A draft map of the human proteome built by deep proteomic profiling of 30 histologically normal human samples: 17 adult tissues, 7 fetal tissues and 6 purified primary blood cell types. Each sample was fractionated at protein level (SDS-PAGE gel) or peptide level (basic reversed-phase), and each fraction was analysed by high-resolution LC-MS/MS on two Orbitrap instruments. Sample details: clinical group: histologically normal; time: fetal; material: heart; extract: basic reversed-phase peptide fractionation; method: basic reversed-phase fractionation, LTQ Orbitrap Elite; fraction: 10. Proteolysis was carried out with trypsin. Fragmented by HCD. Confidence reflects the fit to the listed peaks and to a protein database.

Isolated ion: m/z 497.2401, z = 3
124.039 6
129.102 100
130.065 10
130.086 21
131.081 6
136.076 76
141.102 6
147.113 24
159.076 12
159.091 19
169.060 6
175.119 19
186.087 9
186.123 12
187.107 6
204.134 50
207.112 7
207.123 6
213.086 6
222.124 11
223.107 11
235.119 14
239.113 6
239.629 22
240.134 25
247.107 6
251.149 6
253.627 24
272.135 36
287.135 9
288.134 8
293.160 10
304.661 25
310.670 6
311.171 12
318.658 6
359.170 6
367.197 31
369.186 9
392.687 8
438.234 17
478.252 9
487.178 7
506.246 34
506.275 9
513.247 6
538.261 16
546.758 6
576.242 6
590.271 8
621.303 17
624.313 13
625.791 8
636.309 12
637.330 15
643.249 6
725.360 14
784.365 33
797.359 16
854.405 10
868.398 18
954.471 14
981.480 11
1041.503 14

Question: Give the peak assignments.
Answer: 147.11 (y1 +K) | 204.13 (y2 +G) | 367.20 (y3 +Y) | 438.23 (y4 +A) | 624.31 (y5 +W) | 725.36 (y6 +T) | 854.41 (y7 +E) | 546.76 (y9++ +TH) | 590.27 (y10++ +S) | 625.79 (y11++ +A) | 240.13 (b2 +[-17.0265]-QK) | 311.17 (b3 +A) | 636.31 (b6 +STH) | 318.66 (b6++) | 129.10 (y1-H2O) | 130.09 (y1-NH3) | 186.12 (y2-H2O) | 187.11 (y2-NH3) | 222.12 (b2-H2O) | 223.11 (b2-NH3) | 293.16 (b3-H2O) | 359.17 (TWA internal) | 136.08 (immonium Y) | 159.09 (immonium W)

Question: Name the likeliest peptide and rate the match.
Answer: [-17.0265]-QKASTHETWAYGK
ID confidence: 99%
Likely interfering peptide: RDPHLAC[+57.0215]VAYER (3+), giving 175.12 (y1) | 272.14 (b2) | 369.19 (b3) | 506.25 (b4) | 538.26 (y4) | 637.33 (y5) | 797.36 (y6) | 868.40 (y7) | 981.48 (y8)